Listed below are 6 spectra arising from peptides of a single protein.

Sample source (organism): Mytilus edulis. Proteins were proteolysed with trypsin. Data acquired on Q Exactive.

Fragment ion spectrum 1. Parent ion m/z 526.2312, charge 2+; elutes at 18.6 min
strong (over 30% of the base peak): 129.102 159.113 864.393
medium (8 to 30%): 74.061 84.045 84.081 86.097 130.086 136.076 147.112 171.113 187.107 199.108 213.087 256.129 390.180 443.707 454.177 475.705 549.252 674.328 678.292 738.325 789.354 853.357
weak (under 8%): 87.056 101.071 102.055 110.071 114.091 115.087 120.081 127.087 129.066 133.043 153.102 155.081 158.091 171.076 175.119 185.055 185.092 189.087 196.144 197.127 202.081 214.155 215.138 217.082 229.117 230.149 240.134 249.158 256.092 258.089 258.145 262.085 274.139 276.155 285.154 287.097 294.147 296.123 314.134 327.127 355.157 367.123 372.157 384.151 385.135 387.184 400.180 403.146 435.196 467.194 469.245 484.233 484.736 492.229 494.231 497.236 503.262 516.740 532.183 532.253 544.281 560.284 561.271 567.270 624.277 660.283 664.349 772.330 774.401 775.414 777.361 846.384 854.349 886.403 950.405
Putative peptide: TPDNGIC[Carbamidomethyl]M[Oxidation]K
Certainty: firm, 99%
Matched peaks:
147.112  y1+
294.147  y2+
454.177  y3+
624.277  y5+
738.325  y6+
853.357  y7+
950.405  y8+
475.705  y8++
199.108  b2+
314.134  b3+
129.102  y1-H2O+
130.086  y1-NH3+
230.149  y2-CH4SO+
390.180  y3-CH4SO+
503.262  y4-CH4SO+
549.252  y4-H2O+
560.284  y5-CH4SO+
674.328  y6-CH4SO+
789.354  y7-CH4SO+
886.403  y8-CH4SO+
443.707  y8-CH4SO++
296.123  b3-H2O+
74.061  a1+
171.113  a2+
494.231  prec-CH4SO++
285.154  NGI internal
287.097  DNG internal
327.127  PDN internal
384.151  PDNG internal
400.180  DNGI internal
497.236  PDNGI internal
84.081  imm K-NH3
86.097  imm L/I
87.056  imm N
133.043  imm C(cam)

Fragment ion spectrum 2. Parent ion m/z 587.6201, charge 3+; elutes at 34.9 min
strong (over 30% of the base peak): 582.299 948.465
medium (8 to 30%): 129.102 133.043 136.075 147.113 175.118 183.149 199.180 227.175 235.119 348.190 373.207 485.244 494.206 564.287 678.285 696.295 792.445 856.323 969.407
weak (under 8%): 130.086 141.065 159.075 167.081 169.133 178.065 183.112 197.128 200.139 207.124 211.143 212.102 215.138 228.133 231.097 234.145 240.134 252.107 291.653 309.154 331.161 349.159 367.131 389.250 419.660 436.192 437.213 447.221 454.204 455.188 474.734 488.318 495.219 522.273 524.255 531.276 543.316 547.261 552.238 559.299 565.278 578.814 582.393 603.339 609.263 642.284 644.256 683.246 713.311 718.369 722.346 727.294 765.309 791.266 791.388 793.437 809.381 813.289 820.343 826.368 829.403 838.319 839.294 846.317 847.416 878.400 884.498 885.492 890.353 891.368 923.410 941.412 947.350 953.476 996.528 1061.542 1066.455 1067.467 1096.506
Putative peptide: IPPNQDGSC[Carbamidomethyl]PIPHNSK
Certainty: firm, 99%
Matched peaks:
147.113  y1+
234.145  y2+
348.190  y3+
485.244  y4+
582.299  y5+
291.653  y5++
792.445  y7+
1096.506  y10+
211.143  b2+
722.346  b7+
809.381  b8+
969.407  b9+
1066.455  b10+
129.102  y1-H2O+
130.086  y1-NH3+
331.161  y3-NH3+
564.287  y5-H2O+
565.278  y5-NH3+
183.149  a2+
941.412  a9+
309.154  PPN internal
349.159  PHN internal
436.192  PHNS internal
437.213  PPNQ internal
455.188  PNQD internal
552.238  PPNQD internal
559.299  PIPHN internal
609.263  PPNQDG internal
133.043  imm C(cam)

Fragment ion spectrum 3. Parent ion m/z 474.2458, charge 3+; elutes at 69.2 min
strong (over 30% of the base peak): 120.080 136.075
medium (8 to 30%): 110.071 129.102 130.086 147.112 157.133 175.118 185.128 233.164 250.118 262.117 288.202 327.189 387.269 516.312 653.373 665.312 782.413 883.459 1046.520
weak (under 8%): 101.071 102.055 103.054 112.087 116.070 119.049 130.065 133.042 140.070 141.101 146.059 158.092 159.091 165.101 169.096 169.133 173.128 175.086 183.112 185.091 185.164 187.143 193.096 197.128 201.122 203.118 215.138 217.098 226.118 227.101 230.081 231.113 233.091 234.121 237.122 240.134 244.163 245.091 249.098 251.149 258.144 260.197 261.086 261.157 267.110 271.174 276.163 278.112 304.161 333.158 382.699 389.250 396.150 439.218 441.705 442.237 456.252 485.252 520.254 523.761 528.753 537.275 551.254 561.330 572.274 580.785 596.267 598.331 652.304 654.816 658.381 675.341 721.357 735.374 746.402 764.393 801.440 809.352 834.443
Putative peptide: LFNYTEHEVLR
Certainty: firm, 99%
Matched peaks:
175.118  y1+
288.202  y2+
387.269  y3+
516.312  y4+
653.373  y5+
327.189  y5++
782.413  y6+
883.459  y7+
442.237  y7++
1046.520  y8+
523.761  y8++
580.785  y9++
261.157  b2+
158.092  y1-NH3+
271.174  y2-NH3+
764.393  y6-H2O+
382.699  y6-H2O++
572.274  y9-NH3++
520.254  b4-H2O+
233.164  a2+
234.121  FN-CO internal
249.098  EH-H2O internal
250.118  NY-CO internal
262.117  FN internal
267.110  EH internal
278.112  NY internal
396.150  EHE internal
102.055  imm E
110.071  imm H
112.087  imm R-NH3
120.080  imm F
136.075  imm Y

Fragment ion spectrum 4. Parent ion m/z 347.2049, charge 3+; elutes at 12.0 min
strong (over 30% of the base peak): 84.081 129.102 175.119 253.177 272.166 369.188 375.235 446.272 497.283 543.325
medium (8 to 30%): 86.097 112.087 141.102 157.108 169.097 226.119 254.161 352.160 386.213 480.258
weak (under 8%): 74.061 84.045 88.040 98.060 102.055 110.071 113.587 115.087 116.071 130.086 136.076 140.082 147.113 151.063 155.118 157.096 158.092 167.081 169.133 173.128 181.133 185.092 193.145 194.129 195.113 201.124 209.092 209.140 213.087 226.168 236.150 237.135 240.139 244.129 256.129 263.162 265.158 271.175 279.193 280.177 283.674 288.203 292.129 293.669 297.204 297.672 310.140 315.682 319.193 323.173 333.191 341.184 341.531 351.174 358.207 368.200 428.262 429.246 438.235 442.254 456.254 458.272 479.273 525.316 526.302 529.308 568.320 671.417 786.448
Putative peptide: RPDKPASLR
Certainty: firm, 99%
Matched peaks:
175.119  y1+
288.203  y2+
375.235  y3+
446.272  y4+
543.325  y5+
272.166  y5++
671.417  y6+
786.448  y7+
442.254  y8++
254.161  b2+
369.188  b3+
497.283  b4+
297.672  b5++
333.191  b6++
157.108  y1-H2O+
158.092  y1-NH3+
271.175  y2-NH3+
358.207  y3-NH3+
428.262  y4-H2O+
429.246  y4-NH3+
525.316  y5-H2O+
526.302  y5-NH3+
263.162  y5-H2O++
236.150  b2-H2O+
237.135  b2-NH3+
351.174  b3-H2O+
352.160  b3-NH3+
479.273  b4-H2O+
480.258  b4-NH3+
240.139  b4-H2O++
226.168  a2+
341.531  prec-NH3+++
141.102  PA-CO internal
169.097  PA internal
173.128  SL-CO internal
185.092  PD-CO internal
201.124  SL internal
213.087  PD internal
244.129  DK internal
256.129  PAS internal
341.184  PDK internal
438.235  PDKP internal
84.081  imm K-NH3
86.097  imm L/I
88.040  imm D
112.087  imm R-NH3

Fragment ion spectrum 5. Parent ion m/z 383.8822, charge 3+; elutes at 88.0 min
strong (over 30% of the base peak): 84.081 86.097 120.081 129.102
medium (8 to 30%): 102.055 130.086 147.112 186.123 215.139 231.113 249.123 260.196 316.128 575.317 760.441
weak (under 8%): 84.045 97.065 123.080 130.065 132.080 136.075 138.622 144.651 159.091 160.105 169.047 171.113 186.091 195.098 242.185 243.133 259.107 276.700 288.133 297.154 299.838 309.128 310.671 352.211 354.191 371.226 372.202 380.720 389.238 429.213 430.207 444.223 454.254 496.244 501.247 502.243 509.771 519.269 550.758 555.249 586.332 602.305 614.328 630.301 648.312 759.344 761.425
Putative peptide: LEFGKWEIK
Certainty: firm, 99%
Matched peaks:
147.112  y1+
260.196  y2+
389.238  y3+
352.211  y5++
380.720  y6++
454.254  y7++
243.133  b2+
575.317  b5+
129.102  y1-H2O+
130.086  y1-NH3+
242.185  y2-H2O+
371.226  y3-H2O+
509.771  y8-H2O++
429.213  b4-H2O+
215.139  a2+
186.123  GK internal
288.133  WE-CO internal
316.128  WE internal
372.202  GKW internal
444.223  KWE internal
501.247  GKWE internal
519.269  FGKW internal
84.045  imm E-H2O
84.081  imm K-NH3
86.097  imm L/I
102.055  imm E
120.081  imm F
159.091  imm W

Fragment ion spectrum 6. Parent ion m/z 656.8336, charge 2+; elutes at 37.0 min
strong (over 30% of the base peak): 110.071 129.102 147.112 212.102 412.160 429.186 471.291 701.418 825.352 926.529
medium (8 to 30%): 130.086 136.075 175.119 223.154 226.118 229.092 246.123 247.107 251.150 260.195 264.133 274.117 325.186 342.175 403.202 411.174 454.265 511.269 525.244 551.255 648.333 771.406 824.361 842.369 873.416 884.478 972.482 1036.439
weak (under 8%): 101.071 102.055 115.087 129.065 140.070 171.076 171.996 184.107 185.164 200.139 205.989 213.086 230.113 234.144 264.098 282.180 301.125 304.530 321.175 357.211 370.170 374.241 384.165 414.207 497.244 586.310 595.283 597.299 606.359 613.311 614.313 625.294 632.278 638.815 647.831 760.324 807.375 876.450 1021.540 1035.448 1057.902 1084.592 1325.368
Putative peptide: QYHLANDPNLK
Certainty: firm, 99%
Matched peaks:
147.112  y1+
260.195  y2+
374.241  y3+
471.291  y4+
586.310  y5+
771.406  y7+
884.478  y8+
1021.540  y9+
511.269  y9++
429.186  b3+
613.311  b5+
842.369  b7+
129.102  y1-H2O+
130.086  y1-NH3+
357.211  y3-NH3+
454.265  y4-NH3+
342.175  y6-NH3++
274.117  b2-H2O+
411.174  b3-H2O+
412.160  b3-NH3+
525.244  b4-NH3+
824.361  b7-H2O+
825.352  b7-NH3+
1035.448  b9-H2O+
1036.439  b9-NH3+
101.071  a1+
264.133  a2+
647.831  prec-H2O++
648.333  prec-NH3++
184.107  PN-CO internal
212.102  PN internal
213.086  DP internal
223.154  HL-CO internal
251.150  HL internal
325.186  PNL internal
110.071  imm H
136.075  imm Y

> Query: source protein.
1,4-alpha-glucan branching enzyme (MEDL_23370, A0A8S3RKR2).

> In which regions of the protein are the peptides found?
TPDNGICMK (66-74), LEFGKWEIK (102-110), IPPNQDGSCPIPHNSK (111-126), RPDKPASLR (177-185), LFNYTEHEVLR (314-324), QYHLANDPNLK (554-564).

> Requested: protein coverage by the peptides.
65/688 residues (9%).